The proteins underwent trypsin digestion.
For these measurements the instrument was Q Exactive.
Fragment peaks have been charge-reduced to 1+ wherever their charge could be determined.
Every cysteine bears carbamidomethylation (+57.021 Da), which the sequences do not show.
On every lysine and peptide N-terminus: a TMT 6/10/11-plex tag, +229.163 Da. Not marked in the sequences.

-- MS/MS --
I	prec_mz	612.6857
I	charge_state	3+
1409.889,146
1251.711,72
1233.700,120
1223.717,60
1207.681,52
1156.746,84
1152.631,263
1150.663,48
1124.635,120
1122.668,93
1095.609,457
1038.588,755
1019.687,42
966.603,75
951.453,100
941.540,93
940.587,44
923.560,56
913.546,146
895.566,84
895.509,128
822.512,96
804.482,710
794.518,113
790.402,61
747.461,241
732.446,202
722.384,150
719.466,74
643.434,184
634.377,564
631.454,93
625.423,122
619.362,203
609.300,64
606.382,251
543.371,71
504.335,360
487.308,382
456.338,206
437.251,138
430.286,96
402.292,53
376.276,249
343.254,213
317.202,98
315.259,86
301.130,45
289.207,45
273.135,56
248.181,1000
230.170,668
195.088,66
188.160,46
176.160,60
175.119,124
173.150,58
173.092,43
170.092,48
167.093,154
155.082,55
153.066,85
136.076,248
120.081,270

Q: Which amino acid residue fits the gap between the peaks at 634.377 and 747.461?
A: The distance between the peaks is 113.084, which fits the residue mass of leucine or isoleucine (L/I), 113.084.

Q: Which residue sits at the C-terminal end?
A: Lysine, written K.

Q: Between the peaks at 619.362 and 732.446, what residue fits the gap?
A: The residue matching the gap of 113.084 is leucine or isoleucine (L/I), residue mass 113.084.

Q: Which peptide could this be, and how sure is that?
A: SIGFIGHYLDQK
Probability correct: 0.99

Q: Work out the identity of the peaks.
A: 120.081 is imm F, 136.076 is imm Y, 230.170 is whole tag, 289.207 is a1, 317.202 is b1, 376.276 is y1, 402.292 is a2, 430.286 is b2, 487.308 is b3, 504.335 is y2, 606.382 is a4, 619.362 is y3, 634.377 is b4, 719.466 is a5, 722.384 is b11-NH3^2+, 732.446 is y4, 747.461 is b5, 804.482 is b6, 895.509 is y5, 913.546 is a7, 941.540 is b7

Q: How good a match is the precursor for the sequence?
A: The deviation from the calculated m/z of 612.6855 is +0.3 ppm.

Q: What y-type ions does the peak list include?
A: y1, y2, y3, y4 and y5.